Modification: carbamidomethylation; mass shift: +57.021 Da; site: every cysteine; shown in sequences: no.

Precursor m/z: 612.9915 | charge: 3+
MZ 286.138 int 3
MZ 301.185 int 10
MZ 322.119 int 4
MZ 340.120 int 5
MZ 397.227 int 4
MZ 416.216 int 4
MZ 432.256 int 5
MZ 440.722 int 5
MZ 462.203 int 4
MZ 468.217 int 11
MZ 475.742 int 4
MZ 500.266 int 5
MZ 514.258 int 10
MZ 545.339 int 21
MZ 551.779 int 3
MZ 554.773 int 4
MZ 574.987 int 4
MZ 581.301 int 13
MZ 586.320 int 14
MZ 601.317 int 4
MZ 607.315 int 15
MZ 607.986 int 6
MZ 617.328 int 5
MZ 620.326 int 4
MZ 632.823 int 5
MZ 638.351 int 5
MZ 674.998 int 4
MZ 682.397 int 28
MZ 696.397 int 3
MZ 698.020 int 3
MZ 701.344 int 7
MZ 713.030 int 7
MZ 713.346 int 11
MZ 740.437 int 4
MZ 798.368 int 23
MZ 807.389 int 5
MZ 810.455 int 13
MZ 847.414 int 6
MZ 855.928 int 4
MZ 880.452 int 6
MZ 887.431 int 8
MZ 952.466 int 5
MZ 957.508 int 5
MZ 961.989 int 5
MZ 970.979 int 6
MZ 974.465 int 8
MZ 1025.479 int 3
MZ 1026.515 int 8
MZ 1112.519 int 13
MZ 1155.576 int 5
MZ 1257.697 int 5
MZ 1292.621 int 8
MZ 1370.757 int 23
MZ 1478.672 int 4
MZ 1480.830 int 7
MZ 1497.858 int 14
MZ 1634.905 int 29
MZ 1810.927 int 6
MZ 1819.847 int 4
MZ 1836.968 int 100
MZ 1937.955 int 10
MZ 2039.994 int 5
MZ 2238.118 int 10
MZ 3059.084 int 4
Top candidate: DSHKLLADFQHIGSIR
Estimated probability: 99%
Mods: none | Monoisotopic mass: 1835.9642 Da | Precursor error: -6.3 ppm | Protein match: Ly6/PLAUR domain-containing protein 4 (Lypd4, Q8BVP6) | Residues: 194-209 | Observed mass: 1835.953 Da | Residues whose order the peaks leave open: D1-S2, L6-D8, G13-R16
Interpreted peaks:
b(3)-H2O	322.12
b(3)	340.12
y(4)	432.26
b(8) 2+	440.72
b(4)	468.22
b(9) 2+	514.26
y(5)	545.34
b(5)	581.30
prec-NH3 3+	607.32
y(11)-NH3 2+	620.33
y(6)	682.40
y(7)	810.46
b(8)	880.45
y(8)	957.51
b(10)	1155.58
b(11)	1292.62
y(13)-NH3	1480.83
y(13)	1497.86
y(14)	1634.91
prec	1836.97

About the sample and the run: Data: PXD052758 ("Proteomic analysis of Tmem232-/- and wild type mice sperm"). Organism of origin: Mus musculus. Sample details: material: sperm from caudal epididymis; time: 8 weeks old; multiplexed genotypes: Tmem232 knockout and wild type. Cleaved with trypsin. The peptides were measured on timsTOF Pro. Peaks come from MaxQuant's processed lists, in which most multiply charged fragments are given as 1+.